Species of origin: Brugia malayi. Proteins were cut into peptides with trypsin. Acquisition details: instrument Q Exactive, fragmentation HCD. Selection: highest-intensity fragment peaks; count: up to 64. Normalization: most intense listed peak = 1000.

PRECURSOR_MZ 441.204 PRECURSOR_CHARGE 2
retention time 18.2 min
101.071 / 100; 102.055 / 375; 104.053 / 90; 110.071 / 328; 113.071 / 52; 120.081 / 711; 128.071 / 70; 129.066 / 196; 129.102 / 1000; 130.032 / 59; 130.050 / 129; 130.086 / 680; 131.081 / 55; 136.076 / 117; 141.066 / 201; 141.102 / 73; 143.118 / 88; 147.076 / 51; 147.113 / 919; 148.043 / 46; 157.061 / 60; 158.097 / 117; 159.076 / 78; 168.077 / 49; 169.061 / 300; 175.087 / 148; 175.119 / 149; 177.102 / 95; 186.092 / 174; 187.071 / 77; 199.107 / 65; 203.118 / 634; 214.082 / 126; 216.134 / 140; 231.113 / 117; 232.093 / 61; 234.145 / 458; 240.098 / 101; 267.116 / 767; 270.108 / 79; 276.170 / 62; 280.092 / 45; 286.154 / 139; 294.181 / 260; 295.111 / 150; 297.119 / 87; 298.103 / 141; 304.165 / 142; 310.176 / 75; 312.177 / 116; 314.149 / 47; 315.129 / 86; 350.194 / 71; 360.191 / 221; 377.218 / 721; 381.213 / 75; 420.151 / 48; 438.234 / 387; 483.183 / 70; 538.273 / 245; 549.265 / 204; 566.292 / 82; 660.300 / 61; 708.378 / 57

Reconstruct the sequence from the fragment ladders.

For the precursor at m/z 441.204 in charge state 2+, the neutral mass is 880.393 Da.

The y-ion series, read from the C-terminus, with a start of 19.018 (water plus a proton):
y1 147.113: +128.095 = K
y2 234.145: +87.032 = S
y3 381.213: +147.068 = F
y4 438.234: +57.021 = G
y5 566.292: +128.058 = Q
From the end of the y ladder to the whole peptide (MH+): 315.11 = a gap consistent with E + W

What the steps support is <315.11>QGFSK; they leave the rest open.

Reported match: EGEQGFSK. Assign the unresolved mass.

The gap of 315.11 is EGE, calculated 315.107.
The peptide's calculated mass is 880.393 Da.

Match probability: 99%
Ions assigned: y1 = 147.113; y2 = 234.145; y3 = 381.213; y4 = 438.234; y5 = 566.292; b2 = 187.071; y1-H2O = 129.102; y1-NH3 = 130.086; y2-H2O = 216.134; y5-NH3 = 549.265; b2-H2O = 169.061; b3-H2O = 298.103; b5-H2O = 483.183; a1 = 102.055; a2 = 159.076; internal GEQ-H2O = 297.119; internal GEQ = 315.129; Imm-Q = 101.071; Imm-F = 120.081